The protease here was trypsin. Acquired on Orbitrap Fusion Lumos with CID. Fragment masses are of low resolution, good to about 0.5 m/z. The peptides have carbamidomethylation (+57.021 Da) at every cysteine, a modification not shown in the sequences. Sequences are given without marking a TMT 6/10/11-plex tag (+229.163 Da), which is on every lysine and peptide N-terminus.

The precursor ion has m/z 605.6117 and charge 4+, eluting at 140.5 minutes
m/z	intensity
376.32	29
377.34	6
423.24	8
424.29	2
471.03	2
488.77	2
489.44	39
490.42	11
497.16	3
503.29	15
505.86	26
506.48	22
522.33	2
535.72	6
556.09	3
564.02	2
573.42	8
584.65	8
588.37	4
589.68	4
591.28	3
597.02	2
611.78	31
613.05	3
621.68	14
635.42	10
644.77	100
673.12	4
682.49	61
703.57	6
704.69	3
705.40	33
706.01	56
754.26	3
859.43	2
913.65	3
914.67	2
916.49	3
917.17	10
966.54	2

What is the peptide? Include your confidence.
VPGHHNGVTIPAPPLDVLK (confidence 0.99)

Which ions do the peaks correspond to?
376.32 = y1 | 489.44 = y2 | 588.37 = y3 | 703.57 = y4 | 913.65 = y6 | 621.68 = b10^2+ | 705.40 = b12^2+ | 754.26 = b13^2+ | 503.29 = b13^3+ | 573.42 = b15^3+ | 916.49 = b16^2+ | 611.78 = b16^3+ | 644.77 = b17^3+ | 682.49 = b18^3+ | 377.34 = y1 isotope | 490.42 = y2 isotope | 704.69 = y4 isotope | 914.67 = y6 isotope

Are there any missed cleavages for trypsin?
No missed sites.

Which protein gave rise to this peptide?
Bromodomain-containing protein 1 (BRD1, O95696), residues 955 to 973.